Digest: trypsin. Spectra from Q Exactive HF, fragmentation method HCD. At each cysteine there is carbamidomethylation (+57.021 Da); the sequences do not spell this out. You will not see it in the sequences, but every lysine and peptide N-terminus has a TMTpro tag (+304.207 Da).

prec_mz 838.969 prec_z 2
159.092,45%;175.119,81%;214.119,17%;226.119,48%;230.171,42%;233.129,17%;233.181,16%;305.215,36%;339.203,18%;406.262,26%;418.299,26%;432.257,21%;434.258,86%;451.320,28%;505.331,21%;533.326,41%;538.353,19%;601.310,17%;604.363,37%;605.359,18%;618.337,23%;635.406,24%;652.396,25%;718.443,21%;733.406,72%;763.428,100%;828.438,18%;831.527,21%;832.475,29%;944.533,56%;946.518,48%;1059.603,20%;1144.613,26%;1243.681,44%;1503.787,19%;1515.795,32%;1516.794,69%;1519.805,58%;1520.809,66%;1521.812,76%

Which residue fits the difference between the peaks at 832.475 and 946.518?
The gap equals 114.043 and corresponds to asparagine (N), which has a residue mass of 114.043.

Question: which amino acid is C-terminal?
Arginine (R)

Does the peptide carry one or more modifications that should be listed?
The answer is no.

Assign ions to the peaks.
175.119 is y1 +R, 432.257 is y4 +GTV, 618.337 is y5 +W, 944.533 is y8 +VNL, 1144.613 is y10 +AE, 1243.681 is y11 +V, 434.258 is b1 +E, 533.326 is b2 +V, 604.363 is b3 +A, 733.406 is b4 +E, 832.475 is b5 +V, 946.518 is b6 +N, 1059.603 is b7 +L, 601.310 is y5-NH3, 828.438 is y7-NH3, 406.262 is a1, 505.331 is a2, 214.119 is internal VN, 159.092 is imm. W, 305.215 is whole tag

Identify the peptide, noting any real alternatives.
EVAEVNLWGTVR [99%]

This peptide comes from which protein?
D-beta-hydroxybutyrate dehydrogenase, mitochondrial (Bdh1, P29147), residues 163 to 174.